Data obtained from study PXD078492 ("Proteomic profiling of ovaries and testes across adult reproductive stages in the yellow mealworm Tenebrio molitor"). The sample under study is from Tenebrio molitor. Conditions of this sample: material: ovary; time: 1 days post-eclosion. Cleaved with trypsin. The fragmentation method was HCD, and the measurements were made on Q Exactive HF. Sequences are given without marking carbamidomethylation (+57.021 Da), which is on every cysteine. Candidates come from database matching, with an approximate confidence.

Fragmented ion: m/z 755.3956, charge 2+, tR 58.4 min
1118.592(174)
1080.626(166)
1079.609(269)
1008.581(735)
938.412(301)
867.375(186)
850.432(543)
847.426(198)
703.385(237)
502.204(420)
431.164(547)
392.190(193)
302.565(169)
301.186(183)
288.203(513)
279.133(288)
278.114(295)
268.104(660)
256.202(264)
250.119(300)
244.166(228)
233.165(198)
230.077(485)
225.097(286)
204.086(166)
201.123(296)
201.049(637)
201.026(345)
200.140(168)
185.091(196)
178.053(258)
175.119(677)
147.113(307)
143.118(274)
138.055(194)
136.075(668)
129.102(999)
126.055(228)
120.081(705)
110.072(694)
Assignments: 147.113: y1 +K | 1008.581: y10 | 1079.609: y11 +A | 268.104: b2 +[Carbamyl]-SH | 431.164: b3 +Y | 502.204: b4 +A | 129.102: y1-H2O | 110.072: immonium H | 136.075: immonium Y
Suggested sequence: [Carbamyl]-SHYAPLGSLTVHGK (35%); alternatively something else (65%)
Observed mass: 1508.777 Da